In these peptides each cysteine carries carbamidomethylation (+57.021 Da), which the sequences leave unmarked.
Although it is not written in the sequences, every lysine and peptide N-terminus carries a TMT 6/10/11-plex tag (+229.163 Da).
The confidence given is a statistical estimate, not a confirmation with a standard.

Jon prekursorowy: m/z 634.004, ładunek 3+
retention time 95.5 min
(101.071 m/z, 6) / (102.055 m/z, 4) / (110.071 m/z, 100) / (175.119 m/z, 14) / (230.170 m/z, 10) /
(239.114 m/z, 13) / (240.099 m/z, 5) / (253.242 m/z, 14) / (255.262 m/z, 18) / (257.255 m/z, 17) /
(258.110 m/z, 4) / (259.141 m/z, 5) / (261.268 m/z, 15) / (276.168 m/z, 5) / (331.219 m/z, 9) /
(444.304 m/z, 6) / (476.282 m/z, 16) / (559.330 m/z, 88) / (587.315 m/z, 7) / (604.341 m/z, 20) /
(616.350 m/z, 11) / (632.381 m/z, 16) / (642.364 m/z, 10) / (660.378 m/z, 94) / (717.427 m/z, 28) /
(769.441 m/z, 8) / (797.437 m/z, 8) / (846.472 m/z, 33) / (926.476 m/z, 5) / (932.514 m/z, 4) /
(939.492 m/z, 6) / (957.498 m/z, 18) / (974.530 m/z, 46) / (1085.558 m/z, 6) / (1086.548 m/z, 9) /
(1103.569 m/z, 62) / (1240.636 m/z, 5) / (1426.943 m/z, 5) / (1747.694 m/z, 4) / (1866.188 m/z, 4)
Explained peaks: y1+ +R 175.119; y2+ +T 276.168; y4+ +SL 476.282; y5+ +Q 604.341; y6+ +I 717.427; y7+ +E 846.472; y8+ +Q 974.530; y9+ +E 1103.569; y10+ +H 1240.636; b1+ +T 331.219; b2+ +I 444.304; b3+ +D 559.330; b4+ +T 660.378; b5+ +H 797.437; b6+ +E 926.476; y2-NH3+ 259.141; y5-NH3+ 587.315; y8-NH3+ 957.498; y9-H2O+ 1085.558; y9-NH3+ 1086.548; b4-H2O+ 642.364; a4+ 632.381; a5+ 769.441; internal TH 239.114; internal EQ-H2O 240.099; internal EQ 258.110; Imm-Q 101.071; Imm-E 102.055; Imm-H 110.071; tag ion 230.170
Best candidate: TIDTHEQEIQSLTR [almost certain]
Calculated mass: 1898.9901 Da; Bond coverage: 12 of 13; Organism: Mytilus galloprovincialis

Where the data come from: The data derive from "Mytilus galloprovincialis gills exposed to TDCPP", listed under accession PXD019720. In terms of species, the sample is from Mytilus galloprovincialis. Experimental condition: run type: fraction series; material: gills; mixed conditions: control, solvent control (acetone) and TDCPP 10 µg/L at 7 and 28 days; extract: high pH reversed-phase peptide fraction; fraction: fraction 1. Enzymatic digestion was performed using trypsin. Spectra were acquired on LTQ Orbitrap Elite.